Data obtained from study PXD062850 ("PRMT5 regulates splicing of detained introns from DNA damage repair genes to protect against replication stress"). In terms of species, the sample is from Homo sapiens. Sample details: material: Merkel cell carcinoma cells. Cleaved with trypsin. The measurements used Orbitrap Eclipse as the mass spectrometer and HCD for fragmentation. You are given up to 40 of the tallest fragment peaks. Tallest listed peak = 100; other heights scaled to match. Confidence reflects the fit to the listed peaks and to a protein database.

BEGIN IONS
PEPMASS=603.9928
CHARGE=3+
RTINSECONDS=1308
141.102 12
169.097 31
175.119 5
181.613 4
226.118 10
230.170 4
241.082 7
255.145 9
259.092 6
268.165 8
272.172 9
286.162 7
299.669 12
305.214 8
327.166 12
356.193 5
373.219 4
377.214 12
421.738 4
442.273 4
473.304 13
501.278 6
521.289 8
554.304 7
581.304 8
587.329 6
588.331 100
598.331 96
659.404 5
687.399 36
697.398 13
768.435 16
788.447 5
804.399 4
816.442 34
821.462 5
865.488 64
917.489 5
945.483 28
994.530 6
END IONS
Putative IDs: {"[+304.2071]-PADVEEPAVPQTPR": 0.99}
Explained intensity: 90%; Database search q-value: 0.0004; Protein: RNA-binding protein 33 (RBM33, Q96EV2); Protein's organism: Homo sapiens; Measured neutral mass: 1808.957 Da; Order taken from the database: P1-A2
Fragment annotation: {"internal-PA-CO": 141.10, "internal-PA": 169.10, "y1": 175.12, "internal-PQ": 226.12, "internal-EE-H2O": 241.08, "y2-NH3": 255.15, "internal-EE": 259.09, "internal-PAV": 268.17, "y2": 272.17, "y5 2+": 299.67, "cleaved tag": 305.21, "internal-PQT": 327.17, "y3-NH3": 356.19, "y3": 373.22, "b2": 473.30, "y4": 501.28, "y5-NH3": 581.30, "b3": 588.33, "y5": 598.33, "a4": 659.40, "b4": 687.40, "y6": 697.40, "y7": 768.44, "a5": 788.45, "b5": 816.44, "y8": 865.49, "a6": 917.49, "b6": 945.48, "y9": 994.53}